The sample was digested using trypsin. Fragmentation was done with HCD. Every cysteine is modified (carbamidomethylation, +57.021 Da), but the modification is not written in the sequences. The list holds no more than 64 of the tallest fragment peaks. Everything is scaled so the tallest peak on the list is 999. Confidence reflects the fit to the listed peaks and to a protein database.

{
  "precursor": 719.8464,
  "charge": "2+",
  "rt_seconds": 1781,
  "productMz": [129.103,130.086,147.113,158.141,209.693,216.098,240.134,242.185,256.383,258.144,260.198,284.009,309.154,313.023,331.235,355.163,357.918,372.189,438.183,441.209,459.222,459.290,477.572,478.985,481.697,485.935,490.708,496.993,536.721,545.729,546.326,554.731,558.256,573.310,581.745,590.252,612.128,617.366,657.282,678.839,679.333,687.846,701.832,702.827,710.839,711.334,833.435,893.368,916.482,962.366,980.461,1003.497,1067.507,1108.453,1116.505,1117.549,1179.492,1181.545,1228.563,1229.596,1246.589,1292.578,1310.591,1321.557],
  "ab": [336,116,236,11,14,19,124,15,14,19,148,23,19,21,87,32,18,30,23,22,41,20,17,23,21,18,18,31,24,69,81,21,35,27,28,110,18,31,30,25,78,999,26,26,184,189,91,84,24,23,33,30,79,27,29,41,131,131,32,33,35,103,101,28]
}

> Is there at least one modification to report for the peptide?
Yes (oxidation on M5).

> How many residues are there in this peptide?
Length: 13 residues.

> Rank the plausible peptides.
KENSM(+15.99)DTASQAIK (prob. 99%)

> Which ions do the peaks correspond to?
129.103 y1-H2O, 130.086 y1-NH3, 147.113 y1, 216.098 int. SQ, 240.134 b2-H2O, 242.185 y2-H2O, 258.144 b2, 260.198 y2, 331.235 y3, 355.163 b3-NH3, 372.189 b3, 438.183 b8-H2O++, 441.209 b4-H2O, 459.222 b4, 459.290 y4, 481.697 b9-H2O++, 490.708 b9++, 545.729 b10-H2O++, 546.326 y5, 554.731 b10++, 581.745 b11-NH3++, 590.252 b11++, 617.366 y6, 657.282 b6-CH4SO, 687.846 precursor-CH4SO++, 710.839 precursor-H2O++, 711.334 precursor-NH3++, 833.435 y8, 893.368 b8, 980.461 y9, 1067.507 y10, 1108.453 b10, 1117.549 y11-CH4SO, 1179.492 b11, 1181.545 y11, 1246.589 y12-CH4SO, 1292.578 b12, 1310.591 y12

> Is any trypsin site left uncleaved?
Missed cleavage count: 1; located after K1.

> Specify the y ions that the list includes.
y1, y2, y3, y4, y5, y6, y8, y9, y10, y11 and y12.